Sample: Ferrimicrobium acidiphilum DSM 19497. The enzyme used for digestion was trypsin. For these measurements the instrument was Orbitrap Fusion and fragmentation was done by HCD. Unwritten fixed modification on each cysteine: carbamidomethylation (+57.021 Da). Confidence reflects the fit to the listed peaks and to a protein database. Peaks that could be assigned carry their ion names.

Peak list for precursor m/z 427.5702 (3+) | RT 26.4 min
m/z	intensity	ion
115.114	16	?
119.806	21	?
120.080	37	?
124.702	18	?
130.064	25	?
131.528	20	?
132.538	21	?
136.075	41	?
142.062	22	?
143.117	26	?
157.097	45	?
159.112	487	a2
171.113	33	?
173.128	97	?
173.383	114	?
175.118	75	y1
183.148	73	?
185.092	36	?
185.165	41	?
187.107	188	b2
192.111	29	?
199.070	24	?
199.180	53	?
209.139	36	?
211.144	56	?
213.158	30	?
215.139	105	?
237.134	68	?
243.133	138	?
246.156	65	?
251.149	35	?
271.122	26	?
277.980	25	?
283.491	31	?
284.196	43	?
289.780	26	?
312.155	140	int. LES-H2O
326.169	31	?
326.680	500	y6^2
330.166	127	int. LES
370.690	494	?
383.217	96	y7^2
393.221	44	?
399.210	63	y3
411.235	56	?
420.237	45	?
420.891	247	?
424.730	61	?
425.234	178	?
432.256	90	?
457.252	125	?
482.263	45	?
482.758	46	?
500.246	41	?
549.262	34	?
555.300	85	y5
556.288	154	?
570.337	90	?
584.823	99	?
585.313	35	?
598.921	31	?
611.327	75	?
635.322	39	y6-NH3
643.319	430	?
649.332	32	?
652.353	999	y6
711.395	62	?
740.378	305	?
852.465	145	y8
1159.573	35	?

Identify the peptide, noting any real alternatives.
SVLESIPGVHSR, firm, 99%

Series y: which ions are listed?
y1, y3, y5, y6, y7 and y8.

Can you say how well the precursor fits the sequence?
We calculate m/z 427.5701, so the error is +0.3 ppm.